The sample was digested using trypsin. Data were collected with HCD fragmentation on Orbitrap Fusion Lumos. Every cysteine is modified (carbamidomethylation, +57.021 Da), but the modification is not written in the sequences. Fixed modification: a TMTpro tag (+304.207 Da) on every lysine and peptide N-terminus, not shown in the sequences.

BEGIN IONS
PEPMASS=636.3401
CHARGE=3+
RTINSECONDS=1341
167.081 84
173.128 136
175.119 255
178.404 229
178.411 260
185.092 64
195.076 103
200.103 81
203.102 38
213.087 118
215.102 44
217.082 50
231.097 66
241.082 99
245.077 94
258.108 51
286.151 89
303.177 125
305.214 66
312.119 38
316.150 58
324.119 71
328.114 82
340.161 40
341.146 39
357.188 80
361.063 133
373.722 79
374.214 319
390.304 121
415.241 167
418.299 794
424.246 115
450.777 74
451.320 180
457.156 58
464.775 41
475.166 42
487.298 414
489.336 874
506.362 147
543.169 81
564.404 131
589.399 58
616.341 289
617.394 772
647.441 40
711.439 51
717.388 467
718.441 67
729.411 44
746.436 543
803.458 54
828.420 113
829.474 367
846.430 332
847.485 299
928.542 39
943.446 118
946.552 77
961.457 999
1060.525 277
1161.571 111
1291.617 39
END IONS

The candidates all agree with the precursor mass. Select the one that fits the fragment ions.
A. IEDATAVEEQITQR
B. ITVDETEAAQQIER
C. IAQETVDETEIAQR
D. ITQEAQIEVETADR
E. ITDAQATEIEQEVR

The answer is C. Matched b and y ions stand at 3 for A, 2 for B, 16 for C, 4 for D and 2 for E.

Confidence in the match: very high
Fragment ions:
175.119	y1 +R
303.177	y2 +Q
374.214	y3 +A
487.298	y4 +I
616.341	y5 +E
717.388	y6 +T
846.430	y7 +E
961.457	y8 +D
1060.525	y9 +V
1161.571	y10 +T
418.299	b1 +I
489.336	b2 +A
617.394	b3 +Q
746.436	b4 +E
847.485	b5 +T
946.552	b6 +V
286.151	y2-NH3
357.188	y3-NH3
828.420	y7-H2O
943.446	y8-H2O
729.411	b4-NH3
829.474	b5-H2O
928.542	b6-H2O
390.304	a1
589.399	a3
718.441	a4
200.103	internal AQ
203.102	internal ET-CO
213.087	internal ET-H2O
215.102	internal VD
217.082	internal DE-CO
231.097	internal ET
245.077	internal DE
258.108	internal QE
316.150	internal TVD
475.166	internal DETE
305.214	intact tag